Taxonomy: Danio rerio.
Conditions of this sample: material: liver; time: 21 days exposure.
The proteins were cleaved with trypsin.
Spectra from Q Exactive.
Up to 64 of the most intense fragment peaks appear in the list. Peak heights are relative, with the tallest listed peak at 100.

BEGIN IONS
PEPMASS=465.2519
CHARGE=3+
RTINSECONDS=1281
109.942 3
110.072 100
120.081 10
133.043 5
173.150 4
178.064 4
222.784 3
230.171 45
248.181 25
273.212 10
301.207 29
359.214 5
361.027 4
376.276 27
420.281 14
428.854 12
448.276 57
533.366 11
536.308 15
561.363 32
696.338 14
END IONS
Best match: [TMT6plex]-AFLHC[Carbamidomethyl]C[Carbamidomethyl]K[TMT6plex]
Estimated probability: 99%
Mods: a TMT 6/10/11-plex tag on the N-terminus, carbamidomethylation on C5, carbamidomethylation on C6 and a TMT 6/10/11-plex tag on K7 | Precursor mass error: -5.2 ppm | Share of listed intensity explained: 86% | Bonds covered: 6 of 6 | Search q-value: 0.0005 | Precursor neutral mass: 1392.734 Da | Order not fixed by the main ion series: none
Explained peaks: 110.072 = imm(H), 120.081 = imm(F), 133.043 = imm(C(cam)), 230.171 = tag ion, 273.212 = a1, 301.207 = b1, 376.276 = y1, 420.281 = a2, 448.276 = b2, 533.366 = a3, 536.308 = y2, 561.363 = b3, 696.338 = y3